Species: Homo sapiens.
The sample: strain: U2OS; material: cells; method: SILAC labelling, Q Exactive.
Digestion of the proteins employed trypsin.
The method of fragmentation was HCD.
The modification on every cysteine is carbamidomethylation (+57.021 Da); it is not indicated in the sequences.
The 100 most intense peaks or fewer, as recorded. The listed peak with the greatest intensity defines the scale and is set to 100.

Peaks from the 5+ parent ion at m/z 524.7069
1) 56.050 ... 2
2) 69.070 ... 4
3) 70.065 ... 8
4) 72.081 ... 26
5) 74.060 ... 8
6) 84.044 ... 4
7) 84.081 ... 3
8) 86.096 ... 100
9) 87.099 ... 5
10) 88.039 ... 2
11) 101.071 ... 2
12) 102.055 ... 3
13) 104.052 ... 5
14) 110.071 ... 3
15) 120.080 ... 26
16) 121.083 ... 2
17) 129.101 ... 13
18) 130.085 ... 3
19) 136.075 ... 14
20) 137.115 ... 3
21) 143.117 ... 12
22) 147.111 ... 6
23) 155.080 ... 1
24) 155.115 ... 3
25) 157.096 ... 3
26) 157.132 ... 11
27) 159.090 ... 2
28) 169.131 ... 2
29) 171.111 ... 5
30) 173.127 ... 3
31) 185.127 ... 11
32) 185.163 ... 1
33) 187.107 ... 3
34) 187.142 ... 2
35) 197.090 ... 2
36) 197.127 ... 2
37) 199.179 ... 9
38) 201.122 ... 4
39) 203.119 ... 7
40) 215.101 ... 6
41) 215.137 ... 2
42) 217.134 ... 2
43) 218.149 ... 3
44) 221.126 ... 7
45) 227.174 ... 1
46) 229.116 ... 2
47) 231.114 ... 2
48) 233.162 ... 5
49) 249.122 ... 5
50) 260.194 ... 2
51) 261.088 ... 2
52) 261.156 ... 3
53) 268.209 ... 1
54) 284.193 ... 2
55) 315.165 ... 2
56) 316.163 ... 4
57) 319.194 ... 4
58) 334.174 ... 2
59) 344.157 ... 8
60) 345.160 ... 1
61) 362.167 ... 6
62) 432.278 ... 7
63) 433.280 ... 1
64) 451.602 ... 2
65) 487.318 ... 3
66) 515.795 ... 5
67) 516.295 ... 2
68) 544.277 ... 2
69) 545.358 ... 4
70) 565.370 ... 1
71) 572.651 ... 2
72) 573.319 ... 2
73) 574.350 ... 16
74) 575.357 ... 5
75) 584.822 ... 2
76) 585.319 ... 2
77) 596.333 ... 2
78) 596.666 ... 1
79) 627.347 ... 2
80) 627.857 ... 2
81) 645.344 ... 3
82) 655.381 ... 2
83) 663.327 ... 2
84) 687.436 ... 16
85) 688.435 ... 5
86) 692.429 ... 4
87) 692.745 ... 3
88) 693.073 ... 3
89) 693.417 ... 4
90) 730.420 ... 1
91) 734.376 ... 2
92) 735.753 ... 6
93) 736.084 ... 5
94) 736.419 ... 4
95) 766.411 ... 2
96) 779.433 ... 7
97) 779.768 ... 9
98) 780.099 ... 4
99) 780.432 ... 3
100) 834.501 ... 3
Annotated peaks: 70.07 (imm. P), 72.08 (imm. V), 74.06 (y1²⁺), 84.04 (imm. E-H2O), 84.08 (imm. K-NH3), 86.10 (imm. L/I), 87.10 (imm. L/I M+1), 88.04 (imm. D), 102.06 (imm. E), 104.05 (imm. M), 120.08 (imm. F), 121.08 (imm. F M+1), 129.10 (y1-H2O), 130.09 (y1-NH3), 143.12 (AV-CO internal), 147.11 (y1), 157.13 (a2), 171.11 (AV internal), 185.13 (b2), 187.14 (LT-CO internal), 197.13 (LT-H2O internal), 199.18 (LL-CO internal), 201.12 (y2-NH3), 203.12 (VM-CO internal), 215.14 (LT internal), 218.15 (y2), 227.17 (LL internal), 229.12 (DL internal), 231.11 (VM internal), 233.16 (LF-CO internal), 261.09 (ME internal), 261.16 (LF internal), 284.19 (b3), 315.17 (KGE internal), 319.19 (y3), 432.28 (y4), 433.28 (y4 M+1), 544.28 (b5), 545.36 (y5), 584.82 (b10-NH3²⁺), 585.32 (b10-NH3²⁺ M+1), 692.43 (y6), 692.75 (y18³⁺), 735.75 (y19³⁺), 736.08 (y19³⁺ M+1), 736.42 (y19³⁺ M+2), 779.43 (y20³⁺), 779.77 (y20³⁺ M+1), 780.10 (y20³⁺ M+2), 780.43 (y20³⁺ M+3)
Possible identities:
1. IAVMELFRPKGESKDLLFILTAK 99%
Modified residues: none
Molecular formula: C122H203N29O32S
Intensity explained: 67%
Bonds covered: 10 of 22
From protein: DNA damage-binding protein 1 (DDB1, Q16531)
Position in protein: 61-83
Species: Homo sapiens
Precursor neutral mass: 2618.498 Da
Order not fixed by the main ion series: I1-A2, L6-L17